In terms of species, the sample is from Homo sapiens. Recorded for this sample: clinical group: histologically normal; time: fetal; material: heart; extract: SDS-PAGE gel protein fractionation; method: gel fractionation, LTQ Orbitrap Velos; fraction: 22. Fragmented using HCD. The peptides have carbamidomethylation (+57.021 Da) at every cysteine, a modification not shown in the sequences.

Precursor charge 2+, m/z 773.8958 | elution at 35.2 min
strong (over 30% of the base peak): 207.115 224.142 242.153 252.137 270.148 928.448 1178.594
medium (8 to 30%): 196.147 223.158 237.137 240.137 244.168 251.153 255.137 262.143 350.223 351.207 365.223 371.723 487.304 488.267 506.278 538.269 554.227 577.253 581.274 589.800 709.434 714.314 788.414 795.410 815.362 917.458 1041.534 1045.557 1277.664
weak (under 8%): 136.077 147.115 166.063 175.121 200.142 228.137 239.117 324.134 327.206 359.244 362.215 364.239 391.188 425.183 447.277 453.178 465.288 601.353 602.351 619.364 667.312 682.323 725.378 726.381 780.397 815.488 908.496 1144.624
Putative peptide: [+42.0106]-NLVHIITHGEEKD
ID confidence: 99%
Modified residues: acetylation on the N-terminus; Elemental formula: C67H107N19O23; Theoretical neutral mass: 1545.7787 Da; Mass error: -1.1 ppm; Protein: Myosin regulatory light chain 2, ventricular/cardiac muscle isoform (MYL2, P10916); Residues: 154-166; Measured neutral mass: 1545.777 Da
Annotated peaks: int(HI-CO) (223.158) | int(VH) (237.137) | int(TH) (239.117) | a2 (242.153) | int(HI) (251.153) | b2-H2O (252.137) | y2 (262.143) | b2 (270.148) | int(HGE) (324.134) | int(LVH) (350.223) | b3-H2O (351.207) | int(HII) (364.239) | y3 (391.188) | int(THGE) (425.183) | int(HGEE) (453.178) | int(HIIT) (465.288) | b4-H2O (488.267) | b4 (506.278) | y5 (577.253) | y10++ (589.800) | b5-H2O (601.353) | b5 (619.364) | y6 (714.314) | y7 (815.362) | b7-H2O (815.488) | y8 (928.448) | y9 (1041.534) | y10 (1178.594) | y11 (1277.664)